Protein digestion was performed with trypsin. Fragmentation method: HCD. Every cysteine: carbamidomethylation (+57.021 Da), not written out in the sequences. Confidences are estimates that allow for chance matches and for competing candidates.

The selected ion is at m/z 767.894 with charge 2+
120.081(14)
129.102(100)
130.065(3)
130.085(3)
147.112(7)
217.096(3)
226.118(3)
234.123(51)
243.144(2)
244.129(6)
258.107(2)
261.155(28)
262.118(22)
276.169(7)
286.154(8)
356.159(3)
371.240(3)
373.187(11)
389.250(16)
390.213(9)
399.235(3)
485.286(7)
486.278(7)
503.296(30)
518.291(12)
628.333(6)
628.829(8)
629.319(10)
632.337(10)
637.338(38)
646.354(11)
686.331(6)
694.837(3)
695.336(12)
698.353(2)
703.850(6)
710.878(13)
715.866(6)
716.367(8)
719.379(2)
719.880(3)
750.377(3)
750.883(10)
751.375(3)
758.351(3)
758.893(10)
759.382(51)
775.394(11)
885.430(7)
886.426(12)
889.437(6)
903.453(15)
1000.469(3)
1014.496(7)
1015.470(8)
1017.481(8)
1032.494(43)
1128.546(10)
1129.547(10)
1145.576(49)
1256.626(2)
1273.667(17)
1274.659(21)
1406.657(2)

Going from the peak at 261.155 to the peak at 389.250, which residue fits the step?
The step is 128.095; lysine (K) has residue mass 128.095 and matches it.

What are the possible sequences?
1. NFKLEQEQEKNK - 0.99

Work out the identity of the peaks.
y1-H2O 129.102
a2 234.123
prec-NH3++ 759.382
y9 1145.576
y8 1032.494
y10++ 637.338
b4 503.296
y2 261.155
b2 262.118
y10 13C 1274.659
y10 1273.667
y3 389.250
y7 903.453
immonium F 120.081
y11++ 710.878
y7-NH3 886.426
y4 518.291
b3-NH3 373.187
y6 775.394
y5 646.354
prec-H2O++ 758.893
b9-H2O 13C 1129.547
y5-NH3 629.319
b9-H2O 1128.546
b5 632.337
b3 390.213
y8-NH3 1015.470
y8-H2O 1014.496
b4-H2O 485.286
internal-FK 276.169
b4-NH3 486.278
y7-H2O 885.430
y1 147.112
b11-NH3++ 686.331
y5-H2O 628.333
y2-NH3 244.129
b7 889.437
b8-NH3 1000.469
b11++ 694.837
y3-H2O 371.240
y1-NH3 130.085
internal-EQ 258.107
b10-H2O 1256.626
y2-H2O 243.144

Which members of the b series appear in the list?
b2, b3, b4, b5, b7 and b11.

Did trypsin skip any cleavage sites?
2 (after K3 and K10).

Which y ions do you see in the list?
y1, y2, y3, y4, y5, y6, y7, y8, y9, y10 and y11.

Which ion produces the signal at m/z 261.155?
The identity of the m/z 261.155 peak is y2: the last 2 residues (NK), charge 1+.